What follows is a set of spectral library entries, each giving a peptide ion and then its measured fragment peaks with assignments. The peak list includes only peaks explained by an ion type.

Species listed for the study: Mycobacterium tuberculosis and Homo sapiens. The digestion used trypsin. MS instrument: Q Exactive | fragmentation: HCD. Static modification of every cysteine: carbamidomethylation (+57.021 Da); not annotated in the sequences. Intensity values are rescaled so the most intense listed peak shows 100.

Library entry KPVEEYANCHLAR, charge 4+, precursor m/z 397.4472
102.055 25 imm(E)
110.071 10 imm(H)
136.075 100 imm(Y)
169.133 8 internal PV-CO
175.118 21 y1
197.128 6 internal PV
209.127 8 b2-NH3
226.154 15 b2
246.155 19 y2
248.652 9 y4++
307.211 18 b3-H2O
325.222 18 b3
326.169 7 internal PVE
328.667 13 y5++
359.238 21 y3
377.175 6 y6-NH3++
385.688 17 y6++
412.694 8 y7-NH3++
421.206 28 y7++
436.254 12 b4-H2O
454.264 10 b4
496.297 23 y4
502.737 6 y8++
565.296 7 b5-H2O
583.306 17 b5
656.326 14 y5
770.368 10 y6
Estimated confidence: 0.99

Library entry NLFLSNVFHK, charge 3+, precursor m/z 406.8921
110.072 28 imm(H)
120.081 100 imm(F)
129.102 7 y1-H2O
130.086 6 y1-NH3
147.113 8 y1
173.129 6 internal LS-CO
183.113 18 internal LS-H2O
200.139 49 a2
201.123 4 internal LS
202.082 9 internal SN
228.134 6 b2
233.165 35 internal LF-CO
257.139 6 internal FH-CO
261.159 8 internal LF
266.161 14 y2-H2O
284.171 23 y2
285.134 23 internal FH
301.151 7 internal SNV
366.195 8 y6++
375.203 4 b3
422.736 6 y7++
431.240 20 y3
530.310 7 y4
644.352 9 y5
713.373 4 y6-H2O
714.362 4 y6-NH3
731.383 34 y6
844.470 7 y7
Estimated confidence: 0.99

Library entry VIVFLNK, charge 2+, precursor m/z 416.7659
120.080 14 imm(F)
129.102 23 y1-H2O
130.086 4 y1-NH3
147.112 11 y1
185.164 100 a2
200.138 2 internal LN-CO
213.159 32 b2
219.148 17 internal VF-CO
228.133 5 internal LN
243.144 5 y2-H2O
244.128 12 y2-NH3
247.143 28 internal VF
261.155 48 y2
312.226 2 b3
357.211 4 y3-NH3
360.227 6 internal IVF
374.238 26 y3
375.200 4 internal FLN
474.267 2 internal VFLN
521.305 24 y4
603.348 2 y5-NH3
620.373 41 y5
Estimated confidence: 0.98

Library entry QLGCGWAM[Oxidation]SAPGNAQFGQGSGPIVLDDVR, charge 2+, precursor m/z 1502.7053
120.081 8 imm(F)
175.119 36 y1
274.187 100 y2
299.171 10 b3
389.214 29 y3
442.172 10 b4-NH3
468.217 9 internal PGNAQ
499.196 21 b5-NH3
504.244 23 y4
617.325 49 y5
685.276 46 b6-NH3
702.299 7 b6
716.393 36 y6
756.311 46 b7-NH3
773.334 11 b7
903.346 10 b8-NH3
926.532 22 y8
963.985 13 y19++
983.554 29 y9
1070.589 14 y10
1078.439 11 b10
1127.603 42 y11
1312.687 31 y13
1459.755 27 y14
1493.700 10 precursor-H2O++
1587.803 10 y15
1926.967 52 y19
Estimated confidence: 0.99

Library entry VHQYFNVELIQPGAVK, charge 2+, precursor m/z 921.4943
110.071 26 imm(H)
120.080 11 imm(F)
129.102 13 y1-H2O
130.086 7 y1-NH3
136.075 7 imm(Y)
147.112 14 y1
155.081 9 internal PG
209.139 16 a2
226.118 19 internal QP
237.134 100 b2
246.180 8 y2
266.124 12 internal HQ
325.186 16 internal PGAV
365.191 58 b3
471.291 81 y5
528.255 13 b4
582.324 20 y6-NH3
599.350 10 y6
675.321 7 b5
712.431 8 y7
789.363 9 b6
825.517 7 y8
871.960 6 y15++
888.434 10 b7
954.560 11 y9
1017.473 9 b8
1130.558 9 b9
1167.673 7 y11
1243.646 6 b10
1314.738 9 y12
1477.803 9 y13
1605.860 6 y14
Estimated confidence: 0.99

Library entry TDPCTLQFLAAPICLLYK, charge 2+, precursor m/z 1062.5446
120.081 51 imm(F)
129.102 23 y1-H2O
136.076 26 imm(Y)
147.113 13 y1
211.144 13 internal PI
230.096 30 internal PC-CO
258.091 76 internal PC
310.174 20 y2
341.127 28 internal PCT-H2O
359.137 34 internal PCT
371.174 38 internal PIC
472.219 28 internal PCTL
484.258 26 internal PICL
575.207 10 b5
597.345 14 internal PICLL
600.279 34 internal PCTLQ
670.287 11 b6-H2O
688.292 15 b6
696.378 26 y5
747.346 10 internal PCTLQF
906.515 100 y7
977.545 52 y8
1048.585 69 y9
1161.674 41 y10
1308.737 50 y11
1436.777 24 y12
Estimated confidence: 0.99